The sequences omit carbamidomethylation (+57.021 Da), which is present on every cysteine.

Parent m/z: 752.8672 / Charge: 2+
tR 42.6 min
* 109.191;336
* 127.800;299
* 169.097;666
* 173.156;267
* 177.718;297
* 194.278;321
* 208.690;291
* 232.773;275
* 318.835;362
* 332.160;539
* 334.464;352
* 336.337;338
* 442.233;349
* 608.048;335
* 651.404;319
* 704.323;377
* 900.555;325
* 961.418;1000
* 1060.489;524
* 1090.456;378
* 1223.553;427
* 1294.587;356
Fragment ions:
ion	m/z
y(6)	704.323
y(9)	961.418
y(10)	1060.489
y(11)	1223.553
y(12)	1294.587
int. PAY	332.160
Suggested sequence: IPAYVGEANQDAEK
Confidence: probable
Mods: none
Elemental formula: C65H101N17O24
Monoisotopic mass: 1503.7205 Da
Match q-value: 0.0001
Protein: DnaJ homolog subfamily C member 22 (DNAJC22, A0A671WUY2)
Location: 52-65
Observed mass: 1503.720 Da

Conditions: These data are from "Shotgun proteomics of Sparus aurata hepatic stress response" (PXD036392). Sample: Sparus aurata. Recorded for this sample: material: liver; trial: net handling; time: 45 days. enzyme=trypsin. Instrument of acquisition: Q Exactive.